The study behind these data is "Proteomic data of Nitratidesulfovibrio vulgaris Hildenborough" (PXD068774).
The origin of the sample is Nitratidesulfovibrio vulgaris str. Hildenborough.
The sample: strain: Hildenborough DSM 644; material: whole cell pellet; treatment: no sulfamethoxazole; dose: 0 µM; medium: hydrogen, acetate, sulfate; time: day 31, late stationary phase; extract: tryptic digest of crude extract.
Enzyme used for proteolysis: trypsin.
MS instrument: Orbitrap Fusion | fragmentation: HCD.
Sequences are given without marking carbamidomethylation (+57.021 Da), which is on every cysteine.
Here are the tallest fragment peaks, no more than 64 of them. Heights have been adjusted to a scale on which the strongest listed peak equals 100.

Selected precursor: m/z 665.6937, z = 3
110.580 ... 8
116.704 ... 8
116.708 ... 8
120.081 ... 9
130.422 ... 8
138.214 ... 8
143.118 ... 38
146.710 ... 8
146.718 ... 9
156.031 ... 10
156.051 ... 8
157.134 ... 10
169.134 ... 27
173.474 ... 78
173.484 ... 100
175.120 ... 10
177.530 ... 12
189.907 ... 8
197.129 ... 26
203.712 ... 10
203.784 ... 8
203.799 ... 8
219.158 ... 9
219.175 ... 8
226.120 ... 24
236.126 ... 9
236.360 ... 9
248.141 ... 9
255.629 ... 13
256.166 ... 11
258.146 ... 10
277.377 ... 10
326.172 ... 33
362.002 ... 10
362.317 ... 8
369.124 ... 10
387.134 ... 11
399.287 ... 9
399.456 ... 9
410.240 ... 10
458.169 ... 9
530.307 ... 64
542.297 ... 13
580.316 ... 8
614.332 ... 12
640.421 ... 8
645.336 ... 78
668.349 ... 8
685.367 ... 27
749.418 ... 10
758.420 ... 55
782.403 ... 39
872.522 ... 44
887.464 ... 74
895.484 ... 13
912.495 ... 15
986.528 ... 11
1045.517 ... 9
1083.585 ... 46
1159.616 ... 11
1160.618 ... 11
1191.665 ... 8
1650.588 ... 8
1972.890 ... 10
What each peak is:
175.120 → y1
530.307 → y5
645.336 → y6
758.420 → y7
887.464 → y8
986.528 → y9
1083.585 → y10
542.297 → y10^2
614.332 → b5
685.367 → b6
912.495 → b9
668.349 → b6-17
248.141 → a2
226.120 → int. GAP
326.172 → int. PVE
410.240 → int. PQLA
120.081 → imm(F)
Interpretation: QFPQLAVGAPVEIDGGQLR
Posterior probability: 99%
Modified residues: none
Calculated mass: 1994.0585 Da
Explained intensity: 41%
Bonds covered: 9 of 18
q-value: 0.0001
Source protein: Protein translocase subunit SecD (secD, Q72B20)
Taxon: Nitratidesulfovibrio vulgaris
Residues the ladder does not order: Q1-L5, V7-A9, G15-L18